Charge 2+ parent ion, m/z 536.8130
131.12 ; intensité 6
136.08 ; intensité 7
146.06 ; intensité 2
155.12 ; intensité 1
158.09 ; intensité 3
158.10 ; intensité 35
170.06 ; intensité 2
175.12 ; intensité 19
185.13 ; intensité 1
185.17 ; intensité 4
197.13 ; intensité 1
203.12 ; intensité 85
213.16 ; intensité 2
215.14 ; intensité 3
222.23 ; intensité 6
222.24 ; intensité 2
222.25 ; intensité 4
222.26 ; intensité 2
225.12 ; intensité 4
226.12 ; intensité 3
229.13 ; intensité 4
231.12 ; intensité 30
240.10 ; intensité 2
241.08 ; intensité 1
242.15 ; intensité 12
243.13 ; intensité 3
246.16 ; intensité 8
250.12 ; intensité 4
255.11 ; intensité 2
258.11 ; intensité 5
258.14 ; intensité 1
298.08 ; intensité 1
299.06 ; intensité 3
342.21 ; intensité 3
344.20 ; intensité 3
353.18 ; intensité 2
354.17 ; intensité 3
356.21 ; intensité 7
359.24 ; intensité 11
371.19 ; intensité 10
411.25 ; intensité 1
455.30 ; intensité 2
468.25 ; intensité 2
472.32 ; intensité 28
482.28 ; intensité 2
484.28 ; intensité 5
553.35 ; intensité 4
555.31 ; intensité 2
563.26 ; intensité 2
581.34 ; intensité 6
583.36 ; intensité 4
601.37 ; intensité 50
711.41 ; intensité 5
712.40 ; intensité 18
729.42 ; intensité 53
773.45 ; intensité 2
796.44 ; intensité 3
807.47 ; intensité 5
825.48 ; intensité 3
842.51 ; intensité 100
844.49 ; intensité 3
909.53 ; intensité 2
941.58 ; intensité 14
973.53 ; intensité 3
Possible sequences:
1. MVLQEILAR	0.99
Modified residues: none | Backbone bonds with an ion: 8 of 8 | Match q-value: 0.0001 | Protein match: FAD-binding domain-containing protein (KK1_034663, A0A151RN07)
Peak identities:
mz,ion
175.12,y1
246.16,y2
359.24,y3
472.32,y4
601.37,y5
729.42,y6
842.51,y7
941.58,y8
231.12,b2
344.20,b3
158.09,y1-NH3
229.13,y2-NH3
342.21,y3-NH3
455.30,y4-NH3
583.36,y5-H2O
711.41,y6-H2O
712.40,y6-NH3
356.21,y6-H2O++
825.48,y7-NH3
203.12,a2
185.13,LA internal
185.17,VL-CO internal
213.16,VL internal
215.14,EI-CO internal
225.12,EI-H2O internal
240.10,QE-H2O internal
242.15,LQ internal
243.13,EI internal
258.11,QE internal
353.18,LQE-H2O internal
371.19,LQE internal
484.28,LQEI internal

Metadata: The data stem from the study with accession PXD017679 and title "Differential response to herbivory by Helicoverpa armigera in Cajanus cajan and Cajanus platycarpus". Sample from Cajanus cajan. Leaf proteomes of pod borer susceptible Cajanus cajan and resistant wild relative Cajanus platycarpus are compared after Helicoverpa armigera herbivory. The design likely includes control and herbivore-fed leaves at time points such as 96 h. The digesting enzyme was trypsin. Instrument used: Q Exactive HF.